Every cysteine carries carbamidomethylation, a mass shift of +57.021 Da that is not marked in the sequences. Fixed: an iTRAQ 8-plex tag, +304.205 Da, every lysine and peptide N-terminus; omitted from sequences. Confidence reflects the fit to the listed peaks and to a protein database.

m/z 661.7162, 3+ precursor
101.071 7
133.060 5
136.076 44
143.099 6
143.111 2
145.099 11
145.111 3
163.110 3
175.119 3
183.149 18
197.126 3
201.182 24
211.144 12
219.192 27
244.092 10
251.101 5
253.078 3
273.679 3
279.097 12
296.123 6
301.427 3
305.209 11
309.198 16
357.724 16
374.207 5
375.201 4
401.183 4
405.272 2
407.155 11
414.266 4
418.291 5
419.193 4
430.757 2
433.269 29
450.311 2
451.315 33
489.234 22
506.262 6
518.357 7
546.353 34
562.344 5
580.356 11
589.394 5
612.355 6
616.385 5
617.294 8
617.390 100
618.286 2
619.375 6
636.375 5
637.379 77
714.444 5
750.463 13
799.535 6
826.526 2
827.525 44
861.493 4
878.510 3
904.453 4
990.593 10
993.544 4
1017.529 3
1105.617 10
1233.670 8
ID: QLAPIYDQLGEK, confident, 99%
Chemical formula: C76[13C]14H147N21[15N]2O26; Matched intensity: 75%; Bonds covered: 11 of 11; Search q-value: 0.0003; Precursor neutral mass: 1982.127 Da
Peak assignments: 617.39 b3, 637.38 y3, 827.53 b5, 136.08 Y immonium, 546.35 b2, 451.32 y1, 433.27 b1, 489.23 internal PIYD, 183.15 internal PI-CO, 750.46 y4, 279.10 internal YD, 211.14 internal PI, 580.36 y2, 305.21 cleaved tag, 407.16 internal YDQ, 244.09 internal DQ, 1105.62 b7, 990.59 b6, 1233.67 b8, 617.29 internal PIYDQ, 518.36 a2, 101.07 Q immonium, 799.54 a5, 619.38 y3-H2O, 714.44 b4, 589.39 a3, 374.21 internal PIY, 251.10 internal YD-CO, 562.34 y2-H2O, 861.49 y5-NH3, 993.54 y6, 878.51 y5, 430.76 y5-H2O²⁺, 405.27 a1

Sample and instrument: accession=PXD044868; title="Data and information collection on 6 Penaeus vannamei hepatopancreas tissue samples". Sample species: Penaeus vannamei. The sample: material: hepatopancreas; treatment: white spot syndrome virus infection; time: 12 h post infection. Proteolytic enzyme: trypsin. Acquired on Q Exactive HF.